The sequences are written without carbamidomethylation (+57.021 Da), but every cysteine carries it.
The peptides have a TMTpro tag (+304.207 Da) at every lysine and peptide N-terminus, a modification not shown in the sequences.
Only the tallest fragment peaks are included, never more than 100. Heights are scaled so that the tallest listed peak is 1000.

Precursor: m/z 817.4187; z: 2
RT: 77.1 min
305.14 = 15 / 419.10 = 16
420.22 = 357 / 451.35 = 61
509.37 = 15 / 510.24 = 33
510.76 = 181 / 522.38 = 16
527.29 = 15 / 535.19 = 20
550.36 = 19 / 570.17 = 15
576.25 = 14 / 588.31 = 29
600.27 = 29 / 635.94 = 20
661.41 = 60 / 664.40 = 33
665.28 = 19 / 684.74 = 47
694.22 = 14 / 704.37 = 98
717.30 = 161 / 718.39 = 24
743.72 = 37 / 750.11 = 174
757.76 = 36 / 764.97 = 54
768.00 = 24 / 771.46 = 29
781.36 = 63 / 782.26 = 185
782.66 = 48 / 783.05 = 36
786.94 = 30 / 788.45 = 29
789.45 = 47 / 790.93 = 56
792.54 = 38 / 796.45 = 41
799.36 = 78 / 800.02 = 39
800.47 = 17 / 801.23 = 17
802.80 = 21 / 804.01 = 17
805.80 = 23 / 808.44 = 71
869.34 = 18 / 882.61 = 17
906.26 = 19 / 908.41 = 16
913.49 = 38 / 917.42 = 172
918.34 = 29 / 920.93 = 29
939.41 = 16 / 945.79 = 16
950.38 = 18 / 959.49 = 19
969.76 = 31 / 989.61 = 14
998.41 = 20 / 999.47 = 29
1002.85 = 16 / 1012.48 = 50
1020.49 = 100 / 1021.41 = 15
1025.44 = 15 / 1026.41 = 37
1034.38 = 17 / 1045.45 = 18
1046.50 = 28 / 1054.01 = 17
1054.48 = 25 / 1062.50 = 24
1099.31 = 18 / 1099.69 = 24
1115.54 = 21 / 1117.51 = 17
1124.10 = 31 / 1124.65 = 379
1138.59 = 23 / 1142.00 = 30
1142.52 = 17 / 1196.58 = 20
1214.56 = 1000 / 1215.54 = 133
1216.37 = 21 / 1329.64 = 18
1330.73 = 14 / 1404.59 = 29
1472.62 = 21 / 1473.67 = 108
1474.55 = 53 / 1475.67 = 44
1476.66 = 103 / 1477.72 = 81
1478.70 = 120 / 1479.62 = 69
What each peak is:
535.19,y_4
917.42,y_7 +PVW
1046.50,y_8 +E
1214.56,y_10 +PA
420.22,b_1 +D
588.31,b_3 +PA
717.30,b_4 +E
913.49,b_6 +PV
704.37,y_5-NH3
796.45,b_5-H2O
808.44,p-H2O^2
718.39,b_4 iso1
918.34,y_7 iso1
1215.54,y_10 iso1
What it could be: {"DPAEPVWSWSR": 0.99}
Modifications: only the fixed ones | Formula: C69[13C]7H109N17[15N]2O21 | Theoretical neutral mass: 1632.8221 Da | Cleavages seen: 5 of 10 | Source protein: Mycothiol-dependent maleylpyruvate isomerase metal-binding domain-containing protein (KY5_7492, A0A291QL10) | Organism: Streptomyces formicae

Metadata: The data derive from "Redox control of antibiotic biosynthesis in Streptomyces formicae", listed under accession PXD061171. The biological source of the sample is Streptomyces formicae. The sample was digested using trypsin. The instrument was Orbitrap Eclipse, and the fragmentation method was CID. Fragment tolerance: 0.5 m/z.